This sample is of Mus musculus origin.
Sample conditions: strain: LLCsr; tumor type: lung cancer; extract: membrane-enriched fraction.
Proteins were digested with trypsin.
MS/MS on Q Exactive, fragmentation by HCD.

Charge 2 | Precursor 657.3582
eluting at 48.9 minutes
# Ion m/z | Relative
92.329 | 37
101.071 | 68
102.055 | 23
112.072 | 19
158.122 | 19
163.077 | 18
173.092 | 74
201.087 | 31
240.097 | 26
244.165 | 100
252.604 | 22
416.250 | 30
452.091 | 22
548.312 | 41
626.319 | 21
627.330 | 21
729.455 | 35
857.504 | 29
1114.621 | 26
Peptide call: AEQQQTLVTAPK (confidence 90%)
Modified residues: none; From protein: Monocarboxylate transporter 7 (Slc16a6, B1AT66); Organism: Mus musculus; Measured neutral mass: 1312.702 Da; Order not shown by the fragments: A1-E2, T6-V8, T9-A10, P11-K12
Fragment annotation: 244.165 [y2], 173.092 [a2], 101.071 [Q immonium], 548.312 [y10-18^2+], 729.455 [y7], 201.087 [b2], 416.250 [y4], 857.504 [y8], 102.055 [E immonium]